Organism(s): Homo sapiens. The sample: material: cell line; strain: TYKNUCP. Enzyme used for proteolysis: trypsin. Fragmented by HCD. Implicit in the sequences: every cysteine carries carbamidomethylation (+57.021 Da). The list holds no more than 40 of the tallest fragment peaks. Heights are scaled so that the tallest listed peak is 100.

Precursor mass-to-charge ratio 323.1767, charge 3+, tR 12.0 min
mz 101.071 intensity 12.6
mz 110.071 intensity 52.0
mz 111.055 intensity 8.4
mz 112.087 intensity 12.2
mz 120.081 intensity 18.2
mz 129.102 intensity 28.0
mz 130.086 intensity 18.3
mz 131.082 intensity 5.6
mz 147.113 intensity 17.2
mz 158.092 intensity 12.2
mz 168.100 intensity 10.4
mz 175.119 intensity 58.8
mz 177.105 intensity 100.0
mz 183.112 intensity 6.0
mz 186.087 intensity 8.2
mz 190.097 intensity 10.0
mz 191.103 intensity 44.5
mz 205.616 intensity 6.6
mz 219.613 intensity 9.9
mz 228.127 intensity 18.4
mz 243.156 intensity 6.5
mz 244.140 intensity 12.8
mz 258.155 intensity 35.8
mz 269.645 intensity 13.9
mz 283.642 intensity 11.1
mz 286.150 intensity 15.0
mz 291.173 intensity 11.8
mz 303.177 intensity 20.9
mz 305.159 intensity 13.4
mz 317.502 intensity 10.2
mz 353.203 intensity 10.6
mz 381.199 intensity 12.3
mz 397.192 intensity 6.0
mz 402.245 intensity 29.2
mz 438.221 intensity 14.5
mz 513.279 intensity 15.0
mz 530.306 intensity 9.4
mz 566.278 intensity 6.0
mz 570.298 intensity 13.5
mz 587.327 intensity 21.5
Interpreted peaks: y1 = 175.12, y2 = 303.18, y3 = 402.25, y4 = 530.31, y5 = 587.33, b2 = 244.14, b3 = 381.20, b3 2+ = 191.10, b4 = 438.22, b4 2+ = 219.61, b5 = 566.28, b5 2+ = 283.64, y1-NH3 = 158.09, y2-NH3 = 286.15, y4-NH3 = 513.28, y5-NH3 = 570.30, a3 = 353.20, prec-NH3 3+ = 317.50, internal GQ = 186.09, imm. Q = 101.07, imm. H = 110.07, imm. R-NH3 = 112.09
Suggested sequence: RSHGQVQR
Confidence: 0.99
Alternative assignments: none found
Mods: none
Calculated monoisotopic mass: 966.5108 Da
Source protein: Ribosome biogenesis protein BOP1 (BOP1, Q14137)
Observed mass: 966.508 Da